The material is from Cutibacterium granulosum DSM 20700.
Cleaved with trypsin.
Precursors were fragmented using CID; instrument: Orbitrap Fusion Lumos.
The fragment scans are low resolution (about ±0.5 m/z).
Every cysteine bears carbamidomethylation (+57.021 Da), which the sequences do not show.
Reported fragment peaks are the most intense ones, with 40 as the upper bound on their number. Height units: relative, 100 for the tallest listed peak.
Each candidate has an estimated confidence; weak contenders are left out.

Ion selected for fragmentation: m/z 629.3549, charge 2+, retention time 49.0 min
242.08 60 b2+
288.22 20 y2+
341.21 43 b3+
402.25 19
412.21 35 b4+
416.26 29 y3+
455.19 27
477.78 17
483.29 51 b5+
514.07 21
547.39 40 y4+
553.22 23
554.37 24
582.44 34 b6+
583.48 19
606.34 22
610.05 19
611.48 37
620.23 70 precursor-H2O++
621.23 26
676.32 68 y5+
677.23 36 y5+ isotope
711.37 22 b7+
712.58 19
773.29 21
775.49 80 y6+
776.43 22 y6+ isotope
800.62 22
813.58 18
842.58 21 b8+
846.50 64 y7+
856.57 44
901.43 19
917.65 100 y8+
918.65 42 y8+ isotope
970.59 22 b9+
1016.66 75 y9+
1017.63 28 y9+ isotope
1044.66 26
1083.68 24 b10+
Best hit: LQVAAVEMQIR
P(correct): 0.99
Mods: none | Monoisotopic mass: 1256.6911 Da | Matched intensity: 70% | Bond coverage: 9 of 10 | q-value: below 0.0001 | Taxon: Cutibacterium granulosum | Residues whose order the peaks leave open: L1-Q2